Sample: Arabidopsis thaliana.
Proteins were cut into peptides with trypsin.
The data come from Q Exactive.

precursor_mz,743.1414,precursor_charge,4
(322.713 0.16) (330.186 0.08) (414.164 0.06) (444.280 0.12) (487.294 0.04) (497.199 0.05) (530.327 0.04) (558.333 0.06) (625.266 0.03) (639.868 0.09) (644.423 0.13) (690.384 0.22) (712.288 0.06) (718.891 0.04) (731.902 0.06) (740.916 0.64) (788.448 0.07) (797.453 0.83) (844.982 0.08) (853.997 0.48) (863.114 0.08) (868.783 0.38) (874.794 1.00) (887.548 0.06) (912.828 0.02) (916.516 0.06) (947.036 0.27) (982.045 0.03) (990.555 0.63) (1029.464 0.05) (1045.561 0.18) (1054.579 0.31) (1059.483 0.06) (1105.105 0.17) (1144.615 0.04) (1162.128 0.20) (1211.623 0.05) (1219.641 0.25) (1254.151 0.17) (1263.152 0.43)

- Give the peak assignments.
  322.713 -> y5^2+; 330.186 -> b3-H2O; 414.164 -> int. PSDN; 444.280 -> y7^2+; 558.333 -> y9^2+; 639.868 -> y10^2+; 644.423 -> y5; 690.384 -> y11^2+; 731.902 -> y12-H2O^2+; 740.916 -> y12^2+; 788.448 -> y13-H2O^2+; 797.453 -> y13^2+; 844.982 -> y14-H2O^2+; 853.997 -> y14^2+; 874.794 -> y22^3+; 887.548 -> y7; 947.036 -> y15^2+; 982.045 -> y16-NH3^2+; 990.555 -> y16^2+; 1054.579 -> y17^2+; 1059.483 -> b10-H2O; 1105.105 -> y18^2+; 1162.128 -> y19^2+; 1219.641 -> y20^2+; 1254.151 -> y21-H2O^2+; 1263.152 -> y21^2+

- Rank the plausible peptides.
    FSLPSDNTQSWLLTTYLDKDLRISR [very strong, 99%]

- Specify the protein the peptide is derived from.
  Probable plastid-lipid-associated protein 1, chloroplastic (PAP1, O81439), residues 275 to 299 (not unique: other genes encoding it, 2).

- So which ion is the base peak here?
  Assignment for m/z 874.794: y22^3+, i.e. the last 22 residues (PSDNTQSWLLTTYLDKDLRISR), charge 3+.

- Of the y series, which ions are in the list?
  y5, y7, y9, y10, y11, y12, y13, y14, y15, y16, y17, y18, y19, y20, y21 and y22.